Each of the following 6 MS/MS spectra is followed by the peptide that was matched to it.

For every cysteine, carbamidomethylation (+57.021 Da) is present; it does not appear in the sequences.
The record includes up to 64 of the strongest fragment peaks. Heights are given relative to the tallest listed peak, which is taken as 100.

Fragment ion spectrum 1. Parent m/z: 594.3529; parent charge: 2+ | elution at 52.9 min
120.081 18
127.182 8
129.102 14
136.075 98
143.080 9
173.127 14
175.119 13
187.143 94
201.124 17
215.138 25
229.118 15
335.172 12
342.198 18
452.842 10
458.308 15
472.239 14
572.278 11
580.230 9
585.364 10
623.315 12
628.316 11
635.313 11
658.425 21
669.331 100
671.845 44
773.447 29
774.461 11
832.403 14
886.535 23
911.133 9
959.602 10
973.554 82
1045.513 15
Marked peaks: [(175.119, "y1"), (187.143, "a2"), (215.138, "b2"), (458.308, "y4"), (658.425, "y6"), (773.447, "y7"), (886.535, "y8")]
Ranking:
#1 TLSIDSIGILR, probability 99%

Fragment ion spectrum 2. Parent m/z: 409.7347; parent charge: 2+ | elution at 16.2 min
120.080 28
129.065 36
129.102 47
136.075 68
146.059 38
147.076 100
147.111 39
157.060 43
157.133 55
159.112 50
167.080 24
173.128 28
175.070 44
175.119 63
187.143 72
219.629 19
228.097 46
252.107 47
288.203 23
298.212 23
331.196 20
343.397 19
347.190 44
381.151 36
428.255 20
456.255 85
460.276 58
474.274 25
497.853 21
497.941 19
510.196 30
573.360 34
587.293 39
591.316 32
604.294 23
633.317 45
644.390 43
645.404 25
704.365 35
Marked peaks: [(129.102, "y1-18"), (147.076, "a2"), (147.111, "y1"), (157.060, "b2-18"), (175.070, "b2"), (228.097, "b3-18"), (298.212, "int AII"), (347.190, "y3"), (460.276, "y4"), (573.360, "y5"), (644.390, "y6")]
Ranking:
#1 SSAIIAEK, probability 98%

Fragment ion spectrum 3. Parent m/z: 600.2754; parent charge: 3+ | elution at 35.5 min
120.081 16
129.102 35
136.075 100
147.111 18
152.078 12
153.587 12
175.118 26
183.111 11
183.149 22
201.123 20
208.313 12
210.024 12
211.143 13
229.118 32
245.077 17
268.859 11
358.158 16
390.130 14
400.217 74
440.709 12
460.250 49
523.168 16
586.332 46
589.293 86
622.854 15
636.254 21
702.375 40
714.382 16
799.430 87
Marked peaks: [(129.102, "y1-18"), (136.075, "imm(Y)"), (147.111, "y1"), (183.149, "int PL-28"), (201.123, "a2"), (211.143, "int PL"), (229.118, "b2"), (245.077, "int DE"), (358.158, "b3"), (400.217, "y7^2+"), (460.250, "y4"), (523.168, "int DEYD"), (589.293, "y5"), (636.254, "b5"), (702.375, "y6"), (799.430, "y7")]
Ranking:
#1 IDEYDYSNPLEGQQK, probability 99%

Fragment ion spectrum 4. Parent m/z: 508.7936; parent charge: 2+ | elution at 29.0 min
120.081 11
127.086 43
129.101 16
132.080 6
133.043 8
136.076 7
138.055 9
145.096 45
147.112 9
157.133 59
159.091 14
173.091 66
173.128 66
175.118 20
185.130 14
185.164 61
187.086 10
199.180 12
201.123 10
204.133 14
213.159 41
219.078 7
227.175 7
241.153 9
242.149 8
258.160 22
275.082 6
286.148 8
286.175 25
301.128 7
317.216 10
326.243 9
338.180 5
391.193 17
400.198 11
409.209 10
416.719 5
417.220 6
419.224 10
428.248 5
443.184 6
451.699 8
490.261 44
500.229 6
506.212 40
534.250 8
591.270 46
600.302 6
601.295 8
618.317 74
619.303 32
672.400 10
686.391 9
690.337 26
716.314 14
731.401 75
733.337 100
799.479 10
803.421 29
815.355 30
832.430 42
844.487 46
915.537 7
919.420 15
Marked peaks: [(145.096, "a2"), (173.091, "b2"), (175.118, "y1"), (286.148, "y2-18"), (286.175, "b3"), (391.193, "y3"), (428.248, "int LQVS"), (490.261, "y4"), (600.302, "y5-18"), (601.295, "y5-17"), (618.317, "y5"), (731.401, "y6"), (844.487, "y7")]
Ranking:
#1 TALLQVSER, probability 90%

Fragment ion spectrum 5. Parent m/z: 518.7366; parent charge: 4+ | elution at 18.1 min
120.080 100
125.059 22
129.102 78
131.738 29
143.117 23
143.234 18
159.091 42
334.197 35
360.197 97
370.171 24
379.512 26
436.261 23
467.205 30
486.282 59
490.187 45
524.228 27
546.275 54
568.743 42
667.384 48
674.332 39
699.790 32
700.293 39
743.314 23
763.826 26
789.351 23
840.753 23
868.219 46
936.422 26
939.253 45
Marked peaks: [(120.080, "imm(F)"), (159.091, "imm(W)"), (360.197, "y3"), (379.512, "b9^3+"), (546.275, "y4"), (568.743, "b9^2+"), (674.332, "y5"), (699.790, "b11^2+"), (700.293, "b11^2+ iso1"), (763.826, "b12^2+"), (789.351, "y6"), (936.422, "y7")]
Ranking:
#1 FRNNQHDSHFDQWGQR, probability 90%

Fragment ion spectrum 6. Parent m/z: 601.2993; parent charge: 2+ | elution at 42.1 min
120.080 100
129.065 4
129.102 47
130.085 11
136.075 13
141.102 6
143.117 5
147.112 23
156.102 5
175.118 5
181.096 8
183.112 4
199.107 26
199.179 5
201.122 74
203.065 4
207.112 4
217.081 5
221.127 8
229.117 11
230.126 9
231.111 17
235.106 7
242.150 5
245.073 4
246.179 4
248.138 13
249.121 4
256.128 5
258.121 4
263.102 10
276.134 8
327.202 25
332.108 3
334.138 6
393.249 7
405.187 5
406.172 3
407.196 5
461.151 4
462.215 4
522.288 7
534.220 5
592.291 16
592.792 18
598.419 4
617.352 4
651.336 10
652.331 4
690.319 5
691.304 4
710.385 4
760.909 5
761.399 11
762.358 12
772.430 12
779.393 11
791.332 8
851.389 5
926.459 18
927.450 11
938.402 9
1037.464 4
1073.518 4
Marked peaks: [(120.080, "imm(F)"), (129.102, "y1-18"), (130.085, "y1-17"), (147.112, "y1"), (246.179, "y2"), (248.138, "a2"), (258.121, "b2-18"), (276.134, "b2"), (393.249, "y3"), (405.187, "b3-18"), (406.172, "b3-17"), (522.288, "y4"), (534.220, "int FQEE"), (592.291, "prec-18^2+"), (592.792, "prec-17^2+"), (651.336, "y5"), (762.358, "y6-17"), (779.393, "y6"), (791.332, "b6-18"), (926.459, "y7"), (938.402, "b7-18"), (1037.464, "b8-18"), (1073.518, "y8")]
Ranking:
#1 QFFQEEFVK, probability 99%

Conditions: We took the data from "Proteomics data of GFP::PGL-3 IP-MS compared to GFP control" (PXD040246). Source species: Caenorhabditis elegans. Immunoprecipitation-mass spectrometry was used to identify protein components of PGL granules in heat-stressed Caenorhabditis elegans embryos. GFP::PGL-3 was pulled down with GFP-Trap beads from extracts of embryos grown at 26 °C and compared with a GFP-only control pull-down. Sample details: material: embryos; treatment: heat stress (26 °C); extract: GFP-Trap immunoprecipitation. Protein digestion was performed with trypsin. The peptide ions were fragmented by HCD; the mass spectrometer was Orbitrap Exploris 480.